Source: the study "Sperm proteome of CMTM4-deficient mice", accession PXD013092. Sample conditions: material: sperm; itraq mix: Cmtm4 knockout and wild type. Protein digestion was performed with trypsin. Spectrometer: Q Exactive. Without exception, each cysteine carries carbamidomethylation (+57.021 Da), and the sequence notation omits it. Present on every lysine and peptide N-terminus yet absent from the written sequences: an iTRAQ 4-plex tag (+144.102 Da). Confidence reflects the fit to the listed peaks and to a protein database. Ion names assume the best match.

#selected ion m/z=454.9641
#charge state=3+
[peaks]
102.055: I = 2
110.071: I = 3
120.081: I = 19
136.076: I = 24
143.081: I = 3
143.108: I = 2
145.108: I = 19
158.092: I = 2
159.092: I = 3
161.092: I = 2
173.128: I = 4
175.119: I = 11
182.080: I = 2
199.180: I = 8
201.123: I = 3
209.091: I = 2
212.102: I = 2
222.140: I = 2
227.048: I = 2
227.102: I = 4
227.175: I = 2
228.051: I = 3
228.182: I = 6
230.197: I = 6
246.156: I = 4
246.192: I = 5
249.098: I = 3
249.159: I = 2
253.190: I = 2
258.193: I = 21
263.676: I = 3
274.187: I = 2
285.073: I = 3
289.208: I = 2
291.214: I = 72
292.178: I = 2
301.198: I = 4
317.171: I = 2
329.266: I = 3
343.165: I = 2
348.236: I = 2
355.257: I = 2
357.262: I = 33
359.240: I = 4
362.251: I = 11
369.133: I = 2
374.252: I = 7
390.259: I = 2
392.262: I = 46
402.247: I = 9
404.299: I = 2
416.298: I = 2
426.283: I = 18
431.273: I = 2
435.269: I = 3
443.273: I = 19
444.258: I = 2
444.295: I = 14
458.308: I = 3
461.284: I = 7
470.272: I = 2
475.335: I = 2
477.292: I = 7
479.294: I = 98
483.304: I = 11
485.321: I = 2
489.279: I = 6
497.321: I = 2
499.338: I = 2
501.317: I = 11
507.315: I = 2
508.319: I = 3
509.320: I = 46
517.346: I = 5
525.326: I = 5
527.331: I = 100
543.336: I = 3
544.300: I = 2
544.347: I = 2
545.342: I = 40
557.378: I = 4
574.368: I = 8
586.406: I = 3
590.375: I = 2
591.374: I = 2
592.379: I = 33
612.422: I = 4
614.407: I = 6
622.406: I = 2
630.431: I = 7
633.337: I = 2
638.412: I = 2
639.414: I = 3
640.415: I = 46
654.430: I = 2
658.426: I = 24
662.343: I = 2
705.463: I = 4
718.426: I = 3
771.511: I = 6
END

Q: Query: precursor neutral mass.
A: First m/z − 1.00728, then × 3: 1361.870 Da.

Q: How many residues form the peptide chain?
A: 10 residues.

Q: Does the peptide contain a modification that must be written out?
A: Modifications to report: none.

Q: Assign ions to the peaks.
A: 291.214 y1 +K, 392.262 y2 +T, 479.294 y3 +S, 592.379 y4 +L, 705.463 y5 +L, 258.193 b1 +L, 357.262 b2 +V, 444.295 b3 +S, 545.342 b4 +T, 658.426 b5 +L, 771.511 b6 +L, 274.187 y1-NH3, 374.252 y2-H2O, 461.284 y3-H2O, 574.368 y4-H2O, 544.347 y9-H2O^2, 426.283 b3-H2O, 527.331 b4-H2O, 640.415 b5-H2O, 230.197 a1, 329.266 a2, 416.298 a3, 517.346 a4, 630.431 a5, 173.128 internal LS-CO, 199.180 internal LL-CO, 201.123 internal LS, 227.175 internal LL, 145.108 tag ion

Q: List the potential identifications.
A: LVSTLLLSTK
Estimated confidence: very high

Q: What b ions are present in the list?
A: b1, b2, b3, b4, b5 and b6.